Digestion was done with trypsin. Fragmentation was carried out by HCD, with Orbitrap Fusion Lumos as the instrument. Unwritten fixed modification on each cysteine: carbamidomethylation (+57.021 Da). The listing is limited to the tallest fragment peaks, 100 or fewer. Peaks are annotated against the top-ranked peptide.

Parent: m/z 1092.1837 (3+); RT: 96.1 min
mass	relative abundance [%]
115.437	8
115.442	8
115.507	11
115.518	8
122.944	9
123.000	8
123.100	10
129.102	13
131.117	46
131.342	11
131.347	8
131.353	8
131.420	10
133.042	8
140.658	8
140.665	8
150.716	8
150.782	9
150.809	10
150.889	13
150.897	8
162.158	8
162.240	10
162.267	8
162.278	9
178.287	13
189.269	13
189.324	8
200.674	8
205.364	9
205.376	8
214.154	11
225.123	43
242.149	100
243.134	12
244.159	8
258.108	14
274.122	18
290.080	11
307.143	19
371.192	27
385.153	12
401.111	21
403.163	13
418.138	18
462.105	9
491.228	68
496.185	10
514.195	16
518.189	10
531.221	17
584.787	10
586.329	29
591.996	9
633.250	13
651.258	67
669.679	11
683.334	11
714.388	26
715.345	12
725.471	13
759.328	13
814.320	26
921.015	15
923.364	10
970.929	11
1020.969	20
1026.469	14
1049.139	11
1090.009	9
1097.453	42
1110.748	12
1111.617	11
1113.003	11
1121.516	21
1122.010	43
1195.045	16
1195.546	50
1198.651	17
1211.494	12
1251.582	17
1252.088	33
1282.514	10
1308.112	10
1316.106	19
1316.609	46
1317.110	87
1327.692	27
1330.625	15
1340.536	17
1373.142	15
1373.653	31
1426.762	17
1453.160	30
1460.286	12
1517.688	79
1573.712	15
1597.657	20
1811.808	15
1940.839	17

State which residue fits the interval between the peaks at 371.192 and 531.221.
For a gap of 160.029, the match is cysteine (C) with carbamidomethylation, with residue mass 160.031.

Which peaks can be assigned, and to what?
307.143: y2+, 491.228: y4+, 651.258: y5+, 814.320: y6+, 1097.453: y8+, 1211.494: y9+, 1340.536: y10+, 1811.808: y14+, 1940.839: y15+, 970.929: y15++, 1121.516: y18++, 1195.045: y19++, 1251.582: y20++, 1316.106: y21++, 242.149: b2+, 371.192: b3+, 531.221: b4+, 129.102: y1-H2O+, 633.250: y5-H2O+, 1113.003: y18-NH3++, 225.123: b2-NH3+, 514.195: b4-NH3+, 214.154: a2+, 385.153: int ECI-H2O, 403.163: int ECI, 418.138: int QEC, 133.042: Imm-C(cam), 1122.010: y18++ M+1, 1252.088: y20++ M+1, 1316.609: y21++ M+1, 1317.110: y21++ M+2

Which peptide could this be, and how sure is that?
LQECIELFTTVETLEKENPWYCPSCK, 90%

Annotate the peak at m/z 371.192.
The ion observed at m/z 371.192 is b3+. It represents the first 3 residues (LQE), charge 1+.

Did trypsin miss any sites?
Yes: after K16 (1 in all).

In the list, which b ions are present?
b2, b3 and b4.